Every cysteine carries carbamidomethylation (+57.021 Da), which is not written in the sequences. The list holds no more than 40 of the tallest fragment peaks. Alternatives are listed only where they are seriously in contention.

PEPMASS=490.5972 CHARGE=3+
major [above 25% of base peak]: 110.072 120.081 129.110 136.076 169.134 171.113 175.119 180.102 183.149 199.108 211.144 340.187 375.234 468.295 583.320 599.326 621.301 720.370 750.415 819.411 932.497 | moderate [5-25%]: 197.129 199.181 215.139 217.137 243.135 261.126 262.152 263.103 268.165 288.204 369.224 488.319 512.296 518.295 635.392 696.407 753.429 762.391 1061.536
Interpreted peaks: y1+ at 175.119; y2+ at 288.204; y4+ at 512.296; y5+ at 599.326; y6+ at 762.391; y7+ at 819.411; y8+ at 932.497; y9+ at 1061.536; b2+ at 199.108; a2+ at 171.113; a3+ at 268.165; internal-PLE at 340.187; imm(H) at 110.072; imm(Y) at 136.076
Assignment: PTPLEIGYSSHLR [0.99]
Modifications: none
Formula: C66H104N18O20
Calculated monoisotopic mass: 1468.7674 Da
Intensity explained: 40%
Organism: Homo sapiens

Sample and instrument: Organism: Homo sapiens. Enzyme used for proteolysis: trypsin. Data were collected with HCD fragmentation on Q Exactive HF.